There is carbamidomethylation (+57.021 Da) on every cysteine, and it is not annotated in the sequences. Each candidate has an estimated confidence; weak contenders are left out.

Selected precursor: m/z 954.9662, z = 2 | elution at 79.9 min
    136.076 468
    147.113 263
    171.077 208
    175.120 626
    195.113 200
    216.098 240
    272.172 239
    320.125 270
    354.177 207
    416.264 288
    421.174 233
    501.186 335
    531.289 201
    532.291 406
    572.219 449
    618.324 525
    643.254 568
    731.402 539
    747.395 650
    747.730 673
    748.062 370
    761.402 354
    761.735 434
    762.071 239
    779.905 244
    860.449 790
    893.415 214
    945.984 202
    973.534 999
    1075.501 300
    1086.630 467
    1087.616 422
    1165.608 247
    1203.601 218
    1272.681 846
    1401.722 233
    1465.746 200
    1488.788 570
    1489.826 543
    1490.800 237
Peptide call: DGFTSEGEILEISDIQR
ID confidence: 99%
Modifications: none | Chemical formula: C81H129N21O32 | Precursor neutral mass: 1907.918 Da | Order not fixed by the main ion series: D1-F3, G7-E8, I15-Q16
Fragment assignments: y(1) 175.12, b(3) 320.13, y(3) 416.26, b(4) 421.17, y(4) 531.29, y(5) 618.32, y(6) 731.40, y(7) 860.45, y(8) 973.53, y(9) 1086.63, y(11) 1272.68, y(12) 1401.72

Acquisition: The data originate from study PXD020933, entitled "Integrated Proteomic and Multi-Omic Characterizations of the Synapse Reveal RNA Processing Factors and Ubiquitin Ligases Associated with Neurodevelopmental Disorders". Organisms in this study: Homo sapiens and Mus musculus. The sample: strain: hiPSC-derived induced neurons; material: induced neurons; time: 3 weeks; extract: postsynaptic density fraction. The sample was digested using trypsin. Peptides were fragmented with HCD and the spectra were recorded on Q Exactive.